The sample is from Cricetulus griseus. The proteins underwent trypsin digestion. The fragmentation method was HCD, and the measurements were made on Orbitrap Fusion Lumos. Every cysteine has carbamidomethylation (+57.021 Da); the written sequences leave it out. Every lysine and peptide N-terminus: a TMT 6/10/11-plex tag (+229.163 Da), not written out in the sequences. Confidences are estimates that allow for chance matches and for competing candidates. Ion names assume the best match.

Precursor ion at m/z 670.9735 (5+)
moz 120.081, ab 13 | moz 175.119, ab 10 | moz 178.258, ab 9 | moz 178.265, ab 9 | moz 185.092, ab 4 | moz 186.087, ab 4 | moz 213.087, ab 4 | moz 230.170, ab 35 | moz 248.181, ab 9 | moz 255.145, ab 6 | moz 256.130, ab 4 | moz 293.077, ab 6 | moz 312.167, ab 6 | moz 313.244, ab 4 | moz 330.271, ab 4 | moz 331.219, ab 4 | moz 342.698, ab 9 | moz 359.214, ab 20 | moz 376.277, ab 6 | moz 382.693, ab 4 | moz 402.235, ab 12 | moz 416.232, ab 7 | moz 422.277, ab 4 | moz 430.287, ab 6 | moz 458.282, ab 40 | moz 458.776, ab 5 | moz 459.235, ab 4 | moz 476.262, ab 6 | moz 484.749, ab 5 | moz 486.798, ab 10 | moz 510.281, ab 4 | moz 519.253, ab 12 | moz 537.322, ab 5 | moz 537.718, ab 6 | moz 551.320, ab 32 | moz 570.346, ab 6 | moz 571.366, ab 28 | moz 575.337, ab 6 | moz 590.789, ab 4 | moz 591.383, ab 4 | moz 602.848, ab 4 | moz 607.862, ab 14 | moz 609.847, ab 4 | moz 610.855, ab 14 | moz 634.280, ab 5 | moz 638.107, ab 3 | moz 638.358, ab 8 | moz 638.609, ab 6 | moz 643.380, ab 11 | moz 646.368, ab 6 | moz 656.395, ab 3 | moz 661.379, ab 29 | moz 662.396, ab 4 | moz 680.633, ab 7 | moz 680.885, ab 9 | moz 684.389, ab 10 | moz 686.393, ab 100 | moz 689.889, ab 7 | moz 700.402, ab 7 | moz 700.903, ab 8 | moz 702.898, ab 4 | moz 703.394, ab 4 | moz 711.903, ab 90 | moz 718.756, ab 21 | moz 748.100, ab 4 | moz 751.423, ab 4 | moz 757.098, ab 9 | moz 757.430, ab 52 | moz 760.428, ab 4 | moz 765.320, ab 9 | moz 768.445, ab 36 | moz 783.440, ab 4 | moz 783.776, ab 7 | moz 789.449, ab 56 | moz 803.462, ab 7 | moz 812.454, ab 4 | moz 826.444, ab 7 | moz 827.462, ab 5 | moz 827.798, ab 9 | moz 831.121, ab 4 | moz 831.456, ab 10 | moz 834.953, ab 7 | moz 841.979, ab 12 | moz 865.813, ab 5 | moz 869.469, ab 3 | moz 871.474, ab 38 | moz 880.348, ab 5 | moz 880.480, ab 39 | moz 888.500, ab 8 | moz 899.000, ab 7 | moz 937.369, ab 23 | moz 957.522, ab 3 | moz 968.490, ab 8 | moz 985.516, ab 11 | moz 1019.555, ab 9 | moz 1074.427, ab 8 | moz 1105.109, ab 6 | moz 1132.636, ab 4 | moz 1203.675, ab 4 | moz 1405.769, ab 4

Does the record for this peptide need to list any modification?
No, nothing to report.

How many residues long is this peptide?
Length: 26 residues.

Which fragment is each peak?
175.119 = y1 +R; 476.262 = y4 +FGP; 646.368 = y6 +GI; 880.480 = y8 +PH; 575.337 = y10^2 +IR; 610.855 = y11^2 +A; 661.379 = y12^2 +T; 711.903 = y13^2 +T; 768.445 = y14^2 +L; 841.979 = y15^2 +F; 899.000 = y16^2 +N; 718.756 = y17^3 +K; 757.098 = y18^3 +D; 789.449 = y19^3 +P; 827.462 = y20^3 +N; 359.214 = b1 +E; 458.282 = b2 +V; 571.366 = b3 +L; 686.393 = b4 +D; 757.430 = b5 +A; 871.474 = b6 +N; 985.516 = b7 +N; 834.953 = b11^2; 255.145 = y2-NH3; 312.167 = y3-NH3; 459.235 = y4-NH3; 1019.555 = y9-NH3; 510.281 = y9-NH3^2; 1132.636 = y10-NH3; 1203.675 = y11-NH3; 1405.769 = y13-NH3; 702.898 = y13-H2O^2; 703.394 = y13-NH3^2; 968.490 = b7-NH3; 826.444 = b11-NH3^2; 331.219 = a1; 430.287 = a2; 957.522 = a7; 185.092 = PD-CO internal; 186.087 = AN internal; 213.087 = PD internal; 570.346 = PDK internal; 684.389 = NPDK internal; 831.456 = PDKNF internal; 120.081 = imm. F; 230.170 = whole tag; 827.798 = y20^3 M+1

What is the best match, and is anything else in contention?
EVLDANNPDKNFLTTAIRPHGIFGPR 0.99

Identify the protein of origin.
Sterol-4-alpha-carboxylate 3-dehydrogenase, decarboxylating (Nsdhl, A0A8C2M9Y1), residues 167 to 192 (shared; other genes: 2).